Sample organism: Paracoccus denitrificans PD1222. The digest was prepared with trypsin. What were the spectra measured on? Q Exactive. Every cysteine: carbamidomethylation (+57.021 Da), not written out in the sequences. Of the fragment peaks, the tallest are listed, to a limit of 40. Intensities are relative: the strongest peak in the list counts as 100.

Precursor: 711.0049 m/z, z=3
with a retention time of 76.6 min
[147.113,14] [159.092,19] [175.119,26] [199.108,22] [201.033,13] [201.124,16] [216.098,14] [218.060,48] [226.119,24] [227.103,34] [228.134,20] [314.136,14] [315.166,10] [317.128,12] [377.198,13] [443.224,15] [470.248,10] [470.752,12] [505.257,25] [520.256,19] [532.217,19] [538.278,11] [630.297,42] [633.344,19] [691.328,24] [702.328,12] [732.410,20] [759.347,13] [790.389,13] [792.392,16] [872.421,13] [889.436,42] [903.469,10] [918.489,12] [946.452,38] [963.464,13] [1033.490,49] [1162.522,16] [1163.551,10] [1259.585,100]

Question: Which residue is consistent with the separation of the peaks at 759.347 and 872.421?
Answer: Gap of 113.074 observed, consistent with residue mass 113.084 for leucine or isoleucine (L/I).

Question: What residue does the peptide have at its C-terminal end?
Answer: Residue: arginine (R).

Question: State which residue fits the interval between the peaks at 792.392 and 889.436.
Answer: Gap 97.044: proline (P), residue mass 97.053.

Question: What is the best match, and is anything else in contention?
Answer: GCVSGAVQLPESGPTWQAMR
Assignment confidence: high

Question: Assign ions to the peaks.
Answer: W immonium at 159.092; y1 at 175.119; int. PT at 199.108; int. SGA at 216.098; b2 at 218.060; int. PE at 227.103; int. VQ at 228.134; int. PES at 314.136; int. VSGA at 315.166; b3 at 317.128; y3 at 377.198; y4 at 505.257; b6 at 532.217; y11++ at 630.297; y5 at 691.328; b8 at 759.347; y6 at 792.392; b9 at 872.421; y7 at 889.436; y8 at 946.452; y9 at 1033.490; y10 at 1162.522; y11 at 1259.585

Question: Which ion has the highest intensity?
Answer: What appears at m/z 1259.585 is y11, namely the last 11 residues (PESGPTWQAMR), charge 1+.